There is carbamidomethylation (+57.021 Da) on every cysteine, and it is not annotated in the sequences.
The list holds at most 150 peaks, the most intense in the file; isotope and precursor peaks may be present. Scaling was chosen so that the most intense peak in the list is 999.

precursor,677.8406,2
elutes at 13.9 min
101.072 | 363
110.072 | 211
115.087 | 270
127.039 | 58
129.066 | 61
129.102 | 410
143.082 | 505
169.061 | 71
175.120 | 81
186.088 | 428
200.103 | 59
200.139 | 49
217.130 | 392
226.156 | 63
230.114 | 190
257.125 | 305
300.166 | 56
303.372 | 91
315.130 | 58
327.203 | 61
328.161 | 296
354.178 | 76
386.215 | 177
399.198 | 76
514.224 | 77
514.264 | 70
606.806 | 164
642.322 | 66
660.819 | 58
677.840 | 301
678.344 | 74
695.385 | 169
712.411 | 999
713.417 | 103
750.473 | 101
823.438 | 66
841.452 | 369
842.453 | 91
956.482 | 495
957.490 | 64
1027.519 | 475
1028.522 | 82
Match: AAGQADEPTKRPN (near certain, 99%)
Modifications: none
Molecular formula: C55H91N19O21
Matched intensity: 80%
Cleavages seen: 9 of 12
Measured neutral mass: 1353.667 Da
Cleavage: one end was not made by the enzyme
Assignments:
ion	m/z
y2 +PN	230.114
y3 +R	386.215
y6 +PTK	712.411
y7 +E	841.452
y8 +D	956.482
y9 +A	1027.519
y9^2	514.264
y11^2 +GQ	606.806
y12^2 +A	642.322
b2 +AA	143.082
b3 +G	200.103
b4 +Q	328.161
b5 +A	399.198
b6 +D	514.224
y6-NH3	695.385
y7-H2O	823.438
a2	115.087
a4	300.166
parent^2	677.840
internal AG	129.066
internal GQ	186.088
internal AGQ	257.125
internal QAD	315.130
internal PTK	327.203
imm(Q)	101.072
parent^2 M+1	678.344
y6 M+1	713.417
y7 M+1	842.453
y8 M+1	957.490
y9 M+1	1028.522

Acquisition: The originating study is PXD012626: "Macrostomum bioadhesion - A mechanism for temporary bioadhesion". Organism of origin: Macrostomum lignano. Sample details: strain: DV1; material: tail tissue; extract: deglycosylated. The protease here was trypsin. The fragmentation method was HCD, and the measurements were made on Q Exactive.